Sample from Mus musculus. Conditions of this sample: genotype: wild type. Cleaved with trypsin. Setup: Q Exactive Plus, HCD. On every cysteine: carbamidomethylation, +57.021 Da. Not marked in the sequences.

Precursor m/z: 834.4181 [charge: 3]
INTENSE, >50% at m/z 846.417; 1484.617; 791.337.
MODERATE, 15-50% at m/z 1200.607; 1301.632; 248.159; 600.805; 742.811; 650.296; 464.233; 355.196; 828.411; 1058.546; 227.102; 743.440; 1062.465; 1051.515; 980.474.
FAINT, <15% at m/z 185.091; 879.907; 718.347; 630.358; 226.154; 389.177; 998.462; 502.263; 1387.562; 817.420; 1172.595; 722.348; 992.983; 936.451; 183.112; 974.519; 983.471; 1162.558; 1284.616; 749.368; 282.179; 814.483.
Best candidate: KPYQLIAQ(deam)DNEPEKPVADSETK
How sure: 0.95
Precursor mass error: -0.3 ppm | Cleavages seen: 14 of 21 | Organism: Mus musculus | Observed mass: 2500.232 Da
Matched peaks: 226.154 b2, 227.102 int. EP, 248.159 y2, 355.196 int. PEK, 464.233 y4, 502.263 int. PYQL, 600.805 y11++, 630.358 b5, 650.296 y6, 722.348 y13++, 743.440 b6, 749.368 y7, 814.483 b7, 828.411 b14++, 846.417 y8, 879.907 y16++, 936.451 y17++, 974.519 y9, 992.983 y18++, 1058.546 b9, 1172.595 b10, 1200.607 y11, 1284.616 b11-NH3, 1301.632 b11